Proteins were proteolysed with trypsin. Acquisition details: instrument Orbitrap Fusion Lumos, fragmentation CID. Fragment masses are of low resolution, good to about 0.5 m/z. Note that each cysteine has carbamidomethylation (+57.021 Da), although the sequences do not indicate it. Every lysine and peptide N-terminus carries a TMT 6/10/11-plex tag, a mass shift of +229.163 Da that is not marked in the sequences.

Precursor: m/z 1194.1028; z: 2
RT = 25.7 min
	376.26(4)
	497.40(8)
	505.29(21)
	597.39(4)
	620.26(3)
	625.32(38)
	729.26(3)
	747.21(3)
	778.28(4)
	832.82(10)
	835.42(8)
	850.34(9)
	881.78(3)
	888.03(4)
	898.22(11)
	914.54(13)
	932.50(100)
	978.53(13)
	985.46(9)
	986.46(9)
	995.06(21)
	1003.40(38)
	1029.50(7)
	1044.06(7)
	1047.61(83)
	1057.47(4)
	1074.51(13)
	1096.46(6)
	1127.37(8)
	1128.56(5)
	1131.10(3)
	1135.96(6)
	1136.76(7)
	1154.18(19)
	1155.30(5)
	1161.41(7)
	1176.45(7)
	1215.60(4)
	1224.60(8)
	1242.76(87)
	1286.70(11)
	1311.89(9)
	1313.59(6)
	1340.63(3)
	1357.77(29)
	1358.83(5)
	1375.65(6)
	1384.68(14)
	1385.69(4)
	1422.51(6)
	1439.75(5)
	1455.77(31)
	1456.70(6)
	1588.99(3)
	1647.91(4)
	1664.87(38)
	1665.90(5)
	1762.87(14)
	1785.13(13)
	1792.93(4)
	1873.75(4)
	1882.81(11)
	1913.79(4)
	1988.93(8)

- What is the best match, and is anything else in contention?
  APVQPQQS(ph)PAAAPGGTDEK
Estimated probability: 99%

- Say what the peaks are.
  y1+ (376.26); b3+ (497.40); y2+ (505.29); a4+ (597.39); y3+ (620.26); b4+ (625.32); y5+ (778.28); y6+ (835.42); b6+ (850.34); y7-H2O+ (914.54); y7+ (932.50); b7+ (978.53); y8-H2O+ (985.46); y8-NH3+ or y17-H2O++ (986.46); y18-H3PO4++ (995.06); y8+ (1003.40); y18++ (1044.06); b8-H3PO4+ (1047.61); y9-NH3+ (1057.47); y9+ (1074.51); b8-H2O+ or y10-H2O+ (1127.37); b10-H3PO4+ (1215.60); b9-H2O+ or y11-H2O+ (1224.60); y11+ (1242.76); b11-H3PO4+ (1286.70); y12-H3PO4+ (1311.89); b10+ (1313.59); b12-H3PO4+ (1357.77); b12-H3PO4+ isotope (1358.83); b11+ (1384.68); b11+ isotope (1385.69); y13-H3PO4+ (1439.75); b12+ (1455.77); b12+ isotope (1456.70); y14-H2O+ (1647.91); y15-H3PO4+ (1664.87); y15+ (1762.87); b17-H3PO4+ (1785.13); y16-H3PO4+ (1792.93); y16-NH3+ (1873.75); b17+ (1882.81); b18-H3PO4+ (1913.79); y18-H3PO4+ (1988.93)

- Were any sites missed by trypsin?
  Missed cleavages: none.